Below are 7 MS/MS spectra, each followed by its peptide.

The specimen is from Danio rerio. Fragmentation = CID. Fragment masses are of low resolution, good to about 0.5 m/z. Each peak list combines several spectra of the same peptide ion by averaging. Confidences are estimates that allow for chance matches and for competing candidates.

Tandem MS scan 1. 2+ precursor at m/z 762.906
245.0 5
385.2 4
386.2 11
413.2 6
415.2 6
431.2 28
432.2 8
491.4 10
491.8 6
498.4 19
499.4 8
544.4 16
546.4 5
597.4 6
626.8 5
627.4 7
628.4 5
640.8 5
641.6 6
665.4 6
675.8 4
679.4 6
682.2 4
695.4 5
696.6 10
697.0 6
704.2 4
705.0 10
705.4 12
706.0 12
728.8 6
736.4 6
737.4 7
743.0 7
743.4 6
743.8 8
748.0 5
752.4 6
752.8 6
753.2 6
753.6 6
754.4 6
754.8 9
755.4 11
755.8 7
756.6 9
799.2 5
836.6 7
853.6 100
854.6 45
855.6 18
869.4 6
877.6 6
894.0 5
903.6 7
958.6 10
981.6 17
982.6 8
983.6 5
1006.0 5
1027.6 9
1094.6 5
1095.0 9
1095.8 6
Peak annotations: 498.4 y4; 627.4 y5 +E; 853.6 y7 +PE; 981.6 y8 +K; 491.4 y8 2+; 1095.0 y9 +L; 705.4 y11 2+ +EW; 431.2 b3 +DEW; 544.4 b4 +L; 1027.6 b8; 836.6 y7-NH3; 696.6 y11-H2O 2+; 413.2 b3-H2O; 752.4 b6-NH3; 432.2 b3 isotope; 499.4 y4 isotope; 854.6 y7 isotope; 982.6 y8 isotope; 1095.8 y9 isotope
Peptide call: DEWLKPEELPIR, 0.99
Theoretical neutral mass: 1523.7984 Da; Bond coverage: 6 of 11; From protein: Serine--tRNA ligase, cytoplasmic (sars1, Q6DRC0)

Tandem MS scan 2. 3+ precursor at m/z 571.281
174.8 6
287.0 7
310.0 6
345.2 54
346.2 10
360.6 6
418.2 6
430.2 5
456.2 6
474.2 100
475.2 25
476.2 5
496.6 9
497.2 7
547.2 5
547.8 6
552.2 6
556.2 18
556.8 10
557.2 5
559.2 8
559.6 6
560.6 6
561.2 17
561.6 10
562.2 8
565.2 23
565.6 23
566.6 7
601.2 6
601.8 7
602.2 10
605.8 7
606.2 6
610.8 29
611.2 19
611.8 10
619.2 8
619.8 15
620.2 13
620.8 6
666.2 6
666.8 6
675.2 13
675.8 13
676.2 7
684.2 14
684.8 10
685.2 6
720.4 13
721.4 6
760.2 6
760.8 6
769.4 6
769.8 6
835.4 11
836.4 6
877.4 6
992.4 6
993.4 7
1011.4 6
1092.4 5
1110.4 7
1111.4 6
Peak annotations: 345.2 y3 +GLR; 474.2 y4 +E; 720.4 y6 +FV; 835.4 y7 +D; 418.2 y7 2+; 601.2 b6; 877.4 b8 +FE; 992.4 b9 +D; 496.6 b9 2+; 619.8 b11 2+ +FV; 684.2 b12 2+ +E; 769.4 b14 2+ +GL; 456.2 y4-H2O; 561.2 b10-H2O 2+; 610.8 b11-H2O 2+; 675.2 b12-H2O 2+; 556.2 y9 2+ or y5-NH3; 565.6 p-H2O 3+; 475.2 y4 isotope; 721.4 y6 isotope; 836.4 y7 isotope
Peptide call: AKDQGTFEDFVEGLR, 0.99
Theoretical neutral mass: 1710.8213 Da; Bond coverage: 6 of 14

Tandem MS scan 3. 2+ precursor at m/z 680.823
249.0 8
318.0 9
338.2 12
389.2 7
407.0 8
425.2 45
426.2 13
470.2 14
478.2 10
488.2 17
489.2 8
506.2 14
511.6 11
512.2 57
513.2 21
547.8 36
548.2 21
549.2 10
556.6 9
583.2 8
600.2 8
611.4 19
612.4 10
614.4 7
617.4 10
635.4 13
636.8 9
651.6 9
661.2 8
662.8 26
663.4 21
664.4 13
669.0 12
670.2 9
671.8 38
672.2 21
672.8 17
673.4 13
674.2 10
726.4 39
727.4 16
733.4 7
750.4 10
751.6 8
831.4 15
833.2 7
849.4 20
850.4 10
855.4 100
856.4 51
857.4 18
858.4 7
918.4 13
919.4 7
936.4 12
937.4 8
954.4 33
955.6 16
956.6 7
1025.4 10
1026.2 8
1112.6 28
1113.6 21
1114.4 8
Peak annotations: 338.2 y2 +YR; 425.2 y3 +S; 512.2 y4 +S; 611.4 y5 +V; 726.4 y6 +D; 855.4 y7 +E; 954.4 y8 +V; 1025.4 y9 +A; 1112.6 y10 +S; 249.0 b2 +FT; 506.2 b5 +SAV; 635.4 b6 +E; 750.4 b7 +D; 849.4 b8 +V; 936.4 b9 +S; 547.8 y10-H2O 2+; 318.0 b3-H2O; 389.2 b4-H2O; 488.2 b5-H2O; 617.4 b6-H2O; 733.4 b7-NH3; 831.4 b8-H2O; 918.4 b9-H2O; 478.2 a5 or y8 2+; 671.8 p-H2O 2+; 426.2 y3 isotope; 513.2 y4 isotope; 612.4 y5 isotope; 727.4 y6 isotope; 850.4 b8 isotope; 856.4 y7 isotope; 919.4 b9-H2O isotope; 955.6 y8 isotope; 1113.6 y10 isotope
Peptide call: FTSAVEDVSSYR, 0.99
Theoretical neutral mass: 1359.6307 Da; Bond coverage: 9 of 11

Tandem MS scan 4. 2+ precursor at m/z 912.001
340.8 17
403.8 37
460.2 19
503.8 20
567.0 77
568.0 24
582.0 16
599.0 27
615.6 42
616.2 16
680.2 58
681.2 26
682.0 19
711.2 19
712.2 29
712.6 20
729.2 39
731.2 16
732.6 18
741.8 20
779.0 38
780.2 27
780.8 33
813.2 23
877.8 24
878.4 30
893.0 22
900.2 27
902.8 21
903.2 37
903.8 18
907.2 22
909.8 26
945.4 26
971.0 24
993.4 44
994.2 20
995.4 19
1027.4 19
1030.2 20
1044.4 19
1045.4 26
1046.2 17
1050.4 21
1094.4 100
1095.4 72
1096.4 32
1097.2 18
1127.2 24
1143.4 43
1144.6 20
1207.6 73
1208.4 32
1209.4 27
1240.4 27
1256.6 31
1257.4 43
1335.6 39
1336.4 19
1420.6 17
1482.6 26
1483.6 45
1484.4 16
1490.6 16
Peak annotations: 403.8 y4; 567.0 y5 +Y; 680.2 y6 +I; 779.0 y7 +V; 878.4 y8 +V; 993.4 y9 +D; 1094.4 y10 +T; 1207.6 y11 +I; 1335.6 y12 +Q; 1482.6 y13 +F; 741.8 y13 2+; 616.2 b5; 729.2 b6 +I; 945.4 b8 +TD; 1044.4 b9 +V; 1143.4 b10 +V; 1256.6 b11 +I; 1490.6 b13 +YA; 599.0 b5-NH3; 711.2 b6-H2O; 712.2 b6-NH3; 813.2 b7-NH3; 1027.4 b9-NH3; 460.2 a4; 903.2 p-H2O 2+; 568.0 y5 isotope; 681.2 y6 isotope; 1095.4 y10 isotope; 1144.6 b10 isotope; 1208.4 y11 isotope; 1336.4 y12 isotope
Peptide call: INIFQITDVVIYAADK, 0.99
Theoretical neutral mass: 1821.9877 Da; Bond coverage: 11 of 15

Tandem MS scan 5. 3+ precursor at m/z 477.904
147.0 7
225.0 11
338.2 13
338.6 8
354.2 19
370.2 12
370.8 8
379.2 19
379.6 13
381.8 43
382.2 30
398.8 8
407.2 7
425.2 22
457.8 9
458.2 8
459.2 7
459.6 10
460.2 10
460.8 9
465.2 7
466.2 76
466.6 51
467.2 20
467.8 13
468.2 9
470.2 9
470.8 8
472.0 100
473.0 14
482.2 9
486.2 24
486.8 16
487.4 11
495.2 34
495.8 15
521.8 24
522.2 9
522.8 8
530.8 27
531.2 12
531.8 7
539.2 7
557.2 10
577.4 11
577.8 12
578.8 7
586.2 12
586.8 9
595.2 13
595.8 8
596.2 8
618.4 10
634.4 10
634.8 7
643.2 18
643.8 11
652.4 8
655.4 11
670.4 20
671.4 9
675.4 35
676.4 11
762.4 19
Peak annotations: 147.0 y1 +K; 618.4 y5; 675.4 y6 +G; 762.4 y7 +S; 381.8 y7 2+; 466.6 y9 2+ +GL; 495.2 y10 2+ +G; 530.8 y11 2+ +A; 557.2 b6; 670.4 b7 +L; 379.2 b8 2+ +S; 465.2 b10 2+ +GD; 354.2 b3-H2O; 425.2 b4-H2O; 482.2 b5-H2O; 539.2 b6-H2O; 398.8 b9-H2O 2+; 472.0 p-H2O 3+; 671.4 b7 isotope; 676.4 y6 isotope
Peptide call: ELEAGGLSGDNLEK, 0.99
Theoretical neutral mass: 1430.6889 Da; Bond coverage: 9 of 13

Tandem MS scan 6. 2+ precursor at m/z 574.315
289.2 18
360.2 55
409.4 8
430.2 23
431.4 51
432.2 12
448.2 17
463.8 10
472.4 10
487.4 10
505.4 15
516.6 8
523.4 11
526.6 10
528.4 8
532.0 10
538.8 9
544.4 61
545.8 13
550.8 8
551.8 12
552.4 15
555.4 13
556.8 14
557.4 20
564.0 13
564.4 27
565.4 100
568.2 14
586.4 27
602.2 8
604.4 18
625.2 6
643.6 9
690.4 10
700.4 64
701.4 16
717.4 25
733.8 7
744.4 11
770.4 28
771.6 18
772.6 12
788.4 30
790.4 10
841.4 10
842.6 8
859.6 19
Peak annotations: 289.2 y2 +NR; 360.2 y3 +A; 431.4 y4 +A; 544.4 y5 +I; 643.6 y6 +V; 700.4 y7 +G; 472.4 y10 2+ +TAA; 448.2 b5; 505.4 b6 +G; 604.4 b7 +V; 717.4 b8 +I; 788.4 b9 +A; 859.6 b10 +A; 430.2 b5-H2O; 586.4 b7-H2O; 770.4 b9-H2O; 565.4 p-H2O 2+; 432.2 y4 isotope; 701.4 y7 isotope
Peptide call: GFTAAGVIAANR, 0.99
Theoretical neutral mass: 1146.6146 Da; Bond coverage: 7 of 11

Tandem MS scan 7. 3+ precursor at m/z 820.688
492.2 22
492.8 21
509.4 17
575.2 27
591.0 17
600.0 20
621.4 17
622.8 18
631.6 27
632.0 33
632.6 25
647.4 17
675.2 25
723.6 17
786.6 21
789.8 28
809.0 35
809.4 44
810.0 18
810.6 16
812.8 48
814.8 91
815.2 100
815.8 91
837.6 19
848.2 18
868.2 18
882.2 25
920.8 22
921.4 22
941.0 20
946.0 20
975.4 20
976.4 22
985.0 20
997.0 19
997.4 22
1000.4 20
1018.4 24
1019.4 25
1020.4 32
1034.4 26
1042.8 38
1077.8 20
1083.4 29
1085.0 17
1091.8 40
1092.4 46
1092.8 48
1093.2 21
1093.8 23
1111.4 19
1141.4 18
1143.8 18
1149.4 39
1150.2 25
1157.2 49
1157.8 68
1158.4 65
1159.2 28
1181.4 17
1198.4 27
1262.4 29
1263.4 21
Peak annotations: 492.2 y4; 621.4 y5 +E; 882.2 y7 +NF; 997.4 y8 +D; 1111.4 y9 +N; 1198.4 y10 +S; 600.0 y10 2+; 786.6 y13 2+ +EML; 1018.4 b9; 1149.4 b10 +M; 575.2 b10 2+; 1262.4 b11 +L; 632.0 b11 2+; 789.8 b14 2+ +SND; 985.0 b17 2+ +NFE; 1042.8 b18 2+ +D; 1092.4 b19 2+ +V; 1157.8 b20 2+ +M; 1000.4 b9-H2O; 675.2 b12 2+ or a7; 814.8 p-H2O 3+; 1263.4 b11 isotope
Peptide call: PADFNGTWEMLSNDNFEDVMK, 0.90
Theoretical neutral mass: 2459.0410 Da; Bond coverage: 12 of 20